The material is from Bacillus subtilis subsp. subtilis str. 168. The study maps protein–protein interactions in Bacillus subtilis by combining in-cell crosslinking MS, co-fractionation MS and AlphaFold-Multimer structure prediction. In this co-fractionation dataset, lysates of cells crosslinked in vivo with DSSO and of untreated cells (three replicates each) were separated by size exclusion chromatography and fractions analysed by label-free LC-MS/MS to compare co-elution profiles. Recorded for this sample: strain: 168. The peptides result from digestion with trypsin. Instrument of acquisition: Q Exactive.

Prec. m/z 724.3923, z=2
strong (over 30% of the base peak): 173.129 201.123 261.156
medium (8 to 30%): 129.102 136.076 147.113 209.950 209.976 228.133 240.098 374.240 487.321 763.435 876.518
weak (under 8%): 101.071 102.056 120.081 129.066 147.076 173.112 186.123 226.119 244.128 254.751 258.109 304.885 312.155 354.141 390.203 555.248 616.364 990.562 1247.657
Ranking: {"SLEQNIFELINK": "very high, 99%"}
Modified residues: none; Precursor error: -1.2 ppm; Bond coverage: 9 of 11; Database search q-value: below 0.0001; Source protein: DNA polymerase III subunit delta (holA, P54459); Measured neutral mass: 1446.770 Da
Matched peaks: 147.113 [y1], 261.156 [y2], 374.240 [y3], 487.321 [y4], 616.364 [y5], 763.435 [y6], 876.518 [y7], 990.562 [y8], 1247.657 [y10], 201.123 [b2], 129.102 [y1-H2O], 244.128 [y2-NH3], 312.155 [b3-H2O], 173.129 [a2], 228.133 [internal NI], 240.098 [internal EQ-H2O], 258.109 [internal EQ], 390.203 [internal IFE], 101.071 [Imm-Q], 102.056 [Imm-E], 120.081 [Imm-F]